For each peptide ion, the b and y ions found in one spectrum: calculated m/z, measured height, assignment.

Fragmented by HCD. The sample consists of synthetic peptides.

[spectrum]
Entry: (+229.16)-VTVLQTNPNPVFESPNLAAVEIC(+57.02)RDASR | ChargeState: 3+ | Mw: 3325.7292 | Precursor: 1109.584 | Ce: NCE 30
m/z|Int.|Ion
175.119|13.0|y(1)
262.151|2.0|y(2)
329.239|47.0|b(1)
333.188|62.0|y(3)
382.677|3.0|y(6)++
430.286|24.0|b(2)
439.219|29.0|y(7)++
448.215|7.0|y(4)
503.740|4.0|y(8)++
529.355|41.0|b(3)
553.275|4.0|y(9)++
588.793|6.0|y(10)++
624.312|6.0|y(11)++
642.439|45.0|b(4)
680.854|6.0|y(12)++
764.347|2.0|y(6)
770.497|42.0|b(5)
786.402|22.0|y(14)++
829.918|78.0|y(15)++
871.545|29.0|b(6)
877.431|4.0|y(7)
894.439|8.0|y(16)++
967.973|12.0|y(17)++
985.588|72.0|b(7)
1066.034|41.0|y(19)++
1105.542|2.0|y(9)
1123.055|8.0|y(20)++
1171.582|100.0|y(21)++
1176.579|3.0|y(10)
1196.684|37.0|b(9)
1228.603|41.0|y(22)++
1247.616|3.0|y(11)
1279.127|56.0|y(23)++
1343.156|38.0|y(24)++
1392.805|10.0|b(11)
1399.698|55.0|y(25)++
1440.268|4.0|b(24)++
1449.232|22.0|y(26)++
1497.781|37.0|b(25)++
1499.756|69.0|y(27)++
1533.300|3.0|b(26)++
1539.873|4.0|b(12)
1571.796|4.0|y(14)
1576.816|9.0|b(27)++
1658.828|3.0|y(15)
1668.916|12.0|b(13)
1755.948|5.0|b(14)

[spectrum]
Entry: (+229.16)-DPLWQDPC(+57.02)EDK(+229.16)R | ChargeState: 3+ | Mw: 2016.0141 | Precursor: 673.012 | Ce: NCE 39
m/z|Int.|Ion
175.119|10.0|y(1)
266.692|46.0|y(2)++
324.206|4.0|y(3)++
345.197|44.0|b(1)
388.727|2.0|y(4)++
442.250|6.0|b(2)
468.742|1.0|y(5)++
517.269|100.0|y(6)++
532.377|12.0|y(2)
555.334|19.0|b(3)
731.851|1.0|y(9)++
741.413|7.0|b(4)
788.393|1.0|y(10)++
836.919|6.0|y(11)++
869.472|3.0|b(5)
984.499|16.0|b(6)
1033.530|6.0|y(6)

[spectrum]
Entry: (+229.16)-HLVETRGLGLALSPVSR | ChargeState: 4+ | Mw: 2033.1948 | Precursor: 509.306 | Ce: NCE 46
m/z|Int.|Ion
175.119|51.0|y(1)
181.113|1.0|y(3)++
184.118|4.0|b(1)++
229.640|32.0|y(4)++
240.660|3.0|b(2)++
262.151|36.0|y(2)
273.156|2.0|y(5)++
290.194|2.0|b(3)++
341.536|2.0|b(7)+++
354.716|4.0|b(4)++
361.219|56.0|y(3)
367.229|93.0|b(1)
398.238|5.0|b(9)+++
405.240|2.0|b(5)++
458.272|100.0|y(4)
480.313|36.0|b(2)
483.290|11.0|b(6)++
511.801|7.0|b(7)++
545.304|56.0|y(5)
568.343|7.0|b(8)++
579.382|18.0|b(3)
596.854|71.0|b(9)++
653.396|42.0|b(10)++
658.388|13.0|y(6)
663.896|3.0|y(13)++
688.914|14.0|b(11)++
708.424|17.0|b(4)
728.418|4.0|y(14)++
729.425|8.0|y(7)
777.952|2.0|y(15)++
809.472|5.0|b(5)
899.531|4.0|y(9)
1069.636|2.0|y(11)
1192.700|7.0|b(9)
1305.784|2.0|b(10)

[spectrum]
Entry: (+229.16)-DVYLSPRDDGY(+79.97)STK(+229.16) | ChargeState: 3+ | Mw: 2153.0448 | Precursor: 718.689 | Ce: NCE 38
m/z|Int.|Ion
345.197|46.0|b(1)
376.276|30.0|y(1)
444.266|26.0|b(2)
477.323|14.0|y(2)
530.803|15.0|b(7)++
564.355|23.0|y(3)
588.317|31.0|b(8)++
607.329|39.0|b(3)
645.830|100.0|b(9)++
674.311|22.0|y(9)++
717.827|10.0|y(10)++
720.413|33.0|b(4)
774.369|5.0|y(11)++
795.856|3.0|b(11)++
807.445|35.0|b(5)
855.901|10.0|y(12)++
864.407|55.0|y(5)
905.435|11.0|y(13)++
979.434|13.0|y(6)
1094.460|8.0|y(7)
1290.653|4.0|b(9)

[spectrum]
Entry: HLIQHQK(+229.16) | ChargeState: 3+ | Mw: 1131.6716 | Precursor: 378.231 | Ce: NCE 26
m/z|Int.|Ion
251.150|45.0|b(2)
315.180|20.0|b(5)++
321.200|61.0|y(3)++
364.234|12.0|b(3)
376.276|100.0|y(1)
379.209|27.0|b(6)++
385.230|11.0|y(4)++
441.772|33.0|y(5)++
492.293|38.0|b(4)
498.314|40.0|y(6)++
504.334|80.0|y(2)
629.352|10.0|b(5)
641.393|15.0|y(3)

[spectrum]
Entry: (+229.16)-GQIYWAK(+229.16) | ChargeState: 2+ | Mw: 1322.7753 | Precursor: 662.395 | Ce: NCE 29
m/z|Int.|Ion
376.276|81.0|y(1)
415.250|48.0|b(2)
447.313|64.0|y(2)
528.334|80.0|b(3)
633.392|75.0|y(3)
691.398|79.0|b(4)
796.456|100.0|y(4)
877.477|36.0|b(5)
909.540|55.0|y(5)
948.514|47.0|b(6)